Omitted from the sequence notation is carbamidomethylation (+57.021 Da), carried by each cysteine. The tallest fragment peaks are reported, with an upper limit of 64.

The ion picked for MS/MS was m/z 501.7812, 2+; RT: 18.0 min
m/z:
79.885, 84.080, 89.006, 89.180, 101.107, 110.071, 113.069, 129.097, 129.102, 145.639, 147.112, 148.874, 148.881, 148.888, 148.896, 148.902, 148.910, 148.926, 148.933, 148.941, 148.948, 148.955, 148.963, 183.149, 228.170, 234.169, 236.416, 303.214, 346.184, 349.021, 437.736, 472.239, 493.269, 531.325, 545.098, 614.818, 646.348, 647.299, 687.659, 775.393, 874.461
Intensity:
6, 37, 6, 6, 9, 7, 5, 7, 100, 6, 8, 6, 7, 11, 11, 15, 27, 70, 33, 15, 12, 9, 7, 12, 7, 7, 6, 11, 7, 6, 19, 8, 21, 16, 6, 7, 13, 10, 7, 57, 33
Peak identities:
- y1-H2O, 129.102
- y6, 775.393
- imm(K-NH3), 84.080
- y7, 874.461
- p-NH3++, 493.269
- y7++, 437.736
- y4, 531.325
- y5, 646.348
- y2, 303.214
- a1, 101.107
- y1, 147.112
- b4, 472.239
- b2, 228.170
Best hit: KVEDLDRK
Est. probability: 0.99
Chemical formula: C42H75N13O15; Error: -2.7 ppm; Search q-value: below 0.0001; Observed mass: 1001.548 Da; Order not shown by the fragments: L5-D6

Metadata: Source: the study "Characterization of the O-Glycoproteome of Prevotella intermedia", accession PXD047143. Origin (species): Prevotella intermedia ATCC 25611 = DSM 20706. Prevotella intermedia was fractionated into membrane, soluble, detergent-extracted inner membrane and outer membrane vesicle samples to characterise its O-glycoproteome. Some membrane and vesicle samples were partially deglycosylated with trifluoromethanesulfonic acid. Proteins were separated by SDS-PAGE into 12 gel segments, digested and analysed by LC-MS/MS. Digest: trypsin. Source instrument: Orbitrap Fusion Lumos.